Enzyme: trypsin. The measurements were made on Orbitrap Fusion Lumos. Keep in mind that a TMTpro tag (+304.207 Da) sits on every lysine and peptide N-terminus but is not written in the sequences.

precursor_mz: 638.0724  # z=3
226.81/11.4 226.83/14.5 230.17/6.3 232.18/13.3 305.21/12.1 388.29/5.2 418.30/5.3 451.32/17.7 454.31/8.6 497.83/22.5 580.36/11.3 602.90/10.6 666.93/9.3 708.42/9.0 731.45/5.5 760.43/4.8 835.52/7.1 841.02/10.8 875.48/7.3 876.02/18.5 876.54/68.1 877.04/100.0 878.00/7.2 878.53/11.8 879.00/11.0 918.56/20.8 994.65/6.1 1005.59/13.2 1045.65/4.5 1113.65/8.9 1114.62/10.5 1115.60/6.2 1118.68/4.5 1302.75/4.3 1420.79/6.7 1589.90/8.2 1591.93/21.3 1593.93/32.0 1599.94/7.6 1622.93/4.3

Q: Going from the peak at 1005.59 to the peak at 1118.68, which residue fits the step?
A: Observed 113.09, residue mass 113.08, matched to leucine or isoleucine (L/I).

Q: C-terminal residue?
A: K, lysine.

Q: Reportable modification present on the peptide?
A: No, nothing to report.

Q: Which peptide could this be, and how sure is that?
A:
1. GKISPLQEK, probability 99%

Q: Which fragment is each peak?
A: 497.83 b4++ | 918.56 y5+ | 451.32 y1+ | 1005.59 y6+ | 305.21 whole tag | 580.36 y2+ | 602.90 b6++ | 666.93 b7++ | 708.42 y3+ | 454.31 b3++ | 994.65 b4+ | 731.45 b8++ | 1118.68 y7+

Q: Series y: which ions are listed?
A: y1, y2, y3, y5, y6 and y7.